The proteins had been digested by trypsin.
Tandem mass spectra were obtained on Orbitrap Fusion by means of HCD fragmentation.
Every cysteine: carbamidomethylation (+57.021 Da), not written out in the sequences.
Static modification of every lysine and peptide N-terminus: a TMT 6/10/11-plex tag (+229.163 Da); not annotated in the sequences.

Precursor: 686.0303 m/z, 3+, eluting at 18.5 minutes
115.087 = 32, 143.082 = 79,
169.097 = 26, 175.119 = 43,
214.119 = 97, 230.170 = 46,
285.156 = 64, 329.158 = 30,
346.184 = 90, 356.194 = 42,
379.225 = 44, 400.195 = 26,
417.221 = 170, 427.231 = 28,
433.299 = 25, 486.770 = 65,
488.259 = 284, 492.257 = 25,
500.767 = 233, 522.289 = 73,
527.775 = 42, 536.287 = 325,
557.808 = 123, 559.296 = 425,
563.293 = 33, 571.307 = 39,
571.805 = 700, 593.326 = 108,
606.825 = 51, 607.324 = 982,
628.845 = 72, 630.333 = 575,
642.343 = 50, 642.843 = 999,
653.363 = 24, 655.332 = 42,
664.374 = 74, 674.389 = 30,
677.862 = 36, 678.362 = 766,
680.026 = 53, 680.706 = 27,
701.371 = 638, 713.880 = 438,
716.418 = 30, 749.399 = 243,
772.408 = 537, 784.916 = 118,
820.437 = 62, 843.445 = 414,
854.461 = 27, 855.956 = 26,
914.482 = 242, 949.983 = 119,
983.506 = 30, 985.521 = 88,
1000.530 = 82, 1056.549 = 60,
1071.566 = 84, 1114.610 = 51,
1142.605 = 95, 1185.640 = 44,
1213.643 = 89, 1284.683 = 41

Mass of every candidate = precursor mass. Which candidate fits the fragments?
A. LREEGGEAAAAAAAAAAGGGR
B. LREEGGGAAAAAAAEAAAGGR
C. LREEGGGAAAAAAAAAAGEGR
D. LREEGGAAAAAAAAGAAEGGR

Answer: A (LREEGGEAAAAAAAAAAGGGR). b and y ions matched to peaks: 29 for A, 6 for B, 6 for C and 2 for D.

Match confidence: 0.99
Fragment assignments: {"115.087": "int(AA-CO)", "143.082": "int(AA)", "175.119": "y1", "214.119": "int(AAA)", "230.170": "tag ion", "285.156": "int(AAAA)", "329.158": "y4-NH3", "346.184": "y4", "379.225": "b4^2", "400.195": "y5-NH3", "417.221": "y5", "488.259": "y6", "492.257": "b7-NH3^2", "500.767": "b7^2", "527.775": "b8-NH3^2", "536.287": "b8^2", "559.296": "y7", "563.293": "b9-NH3^2", "571.805": "b9^2", "607.324": "b10^2", "630.333": "y8", "642.843": "b11^2", "678.362": "b12^2", "680.026": "p-H2O^3", "701.371": "y9", "713.880": "b13^2", "749.399": "b14^2", "772.408": "y10", "784.916": "b15^2", "820.437": "b16^2", "843.445": "y11", "854.461": "b6-NH3", "855.956": "b17^2", "914.482": "y12", "983.506": "b7-NH3", "985.521": "y13", "1000.530": "b7", "1056.549": "y14", "1071.566": "b8", "1114.610": "a9", "1142.605": "b9", "1185.640": "a10", "1213.643": "b10", "1284.683": "b11"}